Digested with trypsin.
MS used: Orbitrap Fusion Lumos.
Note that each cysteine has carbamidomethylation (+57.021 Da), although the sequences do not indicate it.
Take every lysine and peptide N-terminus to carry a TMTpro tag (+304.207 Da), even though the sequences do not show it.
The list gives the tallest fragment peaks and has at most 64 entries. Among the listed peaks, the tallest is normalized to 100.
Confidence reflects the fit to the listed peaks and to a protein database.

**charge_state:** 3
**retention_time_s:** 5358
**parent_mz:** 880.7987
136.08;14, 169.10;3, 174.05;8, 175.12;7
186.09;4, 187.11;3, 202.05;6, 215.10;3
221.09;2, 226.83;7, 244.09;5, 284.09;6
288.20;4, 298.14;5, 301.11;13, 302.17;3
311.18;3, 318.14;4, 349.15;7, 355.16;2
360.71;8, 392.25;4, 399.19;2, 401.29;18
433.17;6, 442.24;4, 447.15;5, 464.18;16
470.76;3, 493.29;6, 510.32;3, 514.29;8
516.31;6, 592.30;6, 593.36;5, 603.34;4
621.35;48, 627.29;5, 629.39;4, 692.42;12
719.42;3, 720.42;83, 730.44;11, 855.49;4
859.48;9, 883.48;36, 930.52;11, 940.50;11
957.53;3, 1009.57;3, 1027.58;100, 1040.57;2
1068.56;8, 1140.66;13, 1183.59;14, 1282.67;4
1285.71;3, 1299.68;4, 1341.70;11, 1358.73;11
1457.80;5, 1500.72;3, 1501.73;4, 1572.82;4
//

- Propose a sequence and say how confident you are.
  STQVYGQDVW[+31.9898]LPAETLDLIR
Match confidence: highly likely

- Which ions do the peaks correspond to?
  1027.58 (y9) | 720.42 (b4) | 621.35 (b3) | 883.48 (b5) | 401.29 (y3) | 464.18 (int(YGQD)) | 136.08 (Imm-Y) | 1183.59 (b8) | 301.11 (int(GQD)) | 1140.66 (y10) | 692.42 (a4) | 930.52 (y8) | 730.44 (y6) | 940.50 (b6) | 1341.70 (y11-NH3) | 1358.73 (y11) | 859.48 (y7) | 514.29 (y9^2+) | 1068.56 (b7) | 349.15 (int(YGQ)) | 175.12 (y1) | 433.17 (int(DVW[+31.9898])) | 516.31 (y4) | 493.29 (b2) | 244.09 (int(QD)) | 1457.80 (y12) | 593.36 (a3) | 627.29 (int(PAETLD)) | 298.14 (int(PAE)) | 392.25 (b1) | 1572.82 (y13) | 318.14 (int(VW[+31.9898])) | 603.34 (b3-H2O) | 1282.67 (b9) | 855.49 (a5) | 186.09 (int(GQ)) | 1501.73 (b10 13C) | 629.39 (y5) | 288.20 (y2) | 1500.72 (b10) | 169.10 (int(PA)) | 187.11 (int(DV-CO)) | 215.10 (int(DV)) | 1009.57 (y9-H2O) | 399.19 (int(PAET)) | 221.09 (int(YG)) | 1040.57 (a7)

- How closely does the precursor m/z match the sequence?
  That is an error of -0.9 ppm, since the calculated m/z is 880.7995.